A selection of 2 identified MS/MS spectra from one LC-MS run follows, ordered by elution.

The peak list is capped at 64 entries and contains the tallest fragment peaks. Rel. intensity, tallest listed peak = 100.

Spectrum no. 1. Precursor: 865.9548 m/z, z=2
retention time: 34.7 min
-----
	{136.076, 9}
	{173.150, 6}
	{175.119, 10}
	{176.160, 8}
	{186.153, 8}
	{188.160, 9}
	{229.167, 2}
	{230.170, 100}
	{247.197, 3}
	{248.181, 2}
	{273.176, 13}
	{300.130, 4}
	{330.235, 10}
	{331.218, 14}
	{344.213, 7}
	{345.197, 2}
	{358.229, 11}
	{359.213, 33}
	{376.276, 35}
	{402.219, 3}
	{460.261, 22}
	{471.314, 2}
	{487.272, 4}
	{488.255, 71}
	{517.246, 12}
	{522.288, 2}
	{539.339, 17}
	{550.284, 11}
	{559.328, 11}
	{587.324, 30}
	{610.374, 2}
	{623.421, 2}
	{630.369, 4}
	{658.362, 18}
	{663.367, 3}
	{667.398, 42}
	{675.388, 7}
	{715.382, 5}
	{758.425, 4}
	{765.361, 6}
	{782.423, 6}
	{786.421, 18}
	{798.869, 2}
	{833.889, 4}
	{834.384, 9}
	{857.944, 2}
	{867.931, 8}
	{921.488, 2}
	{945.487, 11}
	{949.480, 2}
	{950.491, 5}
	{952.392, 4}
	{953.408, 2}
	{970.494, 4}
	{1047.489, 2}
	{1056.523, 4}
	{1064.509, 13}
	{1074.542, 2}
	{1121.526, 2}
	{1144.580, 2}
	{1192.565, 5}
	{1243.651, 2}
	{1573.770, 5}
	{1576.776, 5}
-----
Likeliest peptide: [+229.1629]-EEVAQYDGAYK[+229.1629] (99%)
Annotation:
136.08 → Imm-Y
230.17 → intact tag
331.22 → a(1)
359.21 → b(1)
376.28 → y(1)
460.26 → a(2)
488.26 → b(2)
539.34 → y(2)
559.33 → a(3)
587.32 → b(3)
610.37 → y(3)
630.37 → a(4)
658.36 → b(4)
667.40 → y(4)
758.43 → a(5)
782.42 → y(5)
786.42 → b(5)
921.49 → a(6)
945.49 → y(6)
949.48 → b(6)
1047.49 → b(7)-NH3
1056.52 → y(7)-NH3
1064.51 → b(7)
1121.53 → b(8)
1144.58 → y(8)
1192.57 → b(9)
1243.65 → y(9)

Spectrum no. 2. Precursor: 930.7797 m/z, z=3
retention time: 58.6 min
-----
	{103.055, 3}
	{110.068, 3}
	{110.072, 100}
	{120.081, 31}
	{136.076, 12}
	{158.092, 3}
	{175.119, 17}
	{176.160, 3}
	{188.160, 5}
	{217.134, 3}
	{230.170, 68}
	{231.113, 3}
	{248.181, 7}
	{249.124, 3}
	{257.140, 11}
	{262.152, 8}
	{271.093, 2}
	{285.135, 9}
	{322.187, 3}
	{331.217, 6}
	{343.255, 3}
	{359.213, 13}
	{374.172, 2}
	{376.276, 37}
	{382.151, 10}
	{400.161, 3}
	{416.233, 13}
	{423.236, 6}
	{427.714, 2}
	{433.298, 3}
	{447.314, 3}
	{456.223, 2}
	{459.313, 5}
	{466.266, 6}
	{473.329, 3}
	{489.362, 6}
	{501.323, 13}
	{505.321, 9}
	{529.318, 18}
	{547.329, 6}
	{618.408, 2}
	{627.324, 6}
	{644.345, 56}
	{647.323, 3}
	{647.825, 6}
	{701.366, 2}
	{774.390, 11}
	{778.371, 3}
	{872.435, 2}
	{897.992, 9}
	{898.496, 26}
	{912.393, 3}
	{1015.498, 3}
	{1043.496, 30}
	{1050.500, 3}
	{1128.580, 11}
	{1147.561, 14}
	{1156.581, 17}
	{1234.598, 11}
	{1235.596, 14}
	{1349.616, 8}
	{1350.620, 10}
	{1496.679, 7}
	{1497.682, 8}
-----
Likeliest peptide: [+229.1629]-EGLN[+0.9840]GGGGGGGIHFDSPFEFGFTFR at M+1 (90%)
Annotation:
110.07 → Imm-H
120.08 → Imm-F
158.09 → y(1)-NH3
175.12 → y(1)
230.17 → intact tag
231.11 → internal FT-H2O
249.12 → internal FT
257.14 → internal HF-CO
285.14 → internal HF
322.19 → y(2)
331.22 → a(1)
359.21 → b(1)
374.17 → internal PFE
400.16 → internal HFD
416.23 → b(2)
423.24 → y(3)
501.32 → a(3)
529.32 → b(3)
627.32 → y(5)
644.35 → b(4)
647.32 → b(13)^2+
647.83 → b(13)^2+ 13C
701.37 → b(5)
774.39 → y(6)
778.37 → b(15)^2+
872.44 → b(8)
1015.50 → a(11)
1043.50 → b(11)
1050.50 → y(8)
1128.58 → a(12)
1147.56 → y(9)
1156.58 → b(12)
1234.60 → y(10)
1235.60 → y(10) 13C
1349.62 → y(11)
1350.62 → y(11) 13C
1496.68 → y(12)
1497.68 → y(12) 13C

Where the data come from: Species of origin: Mus musculus. Protein cleavage by trypsin. Fragmentation was carried out by HCD, with Q Exactive as the instrument.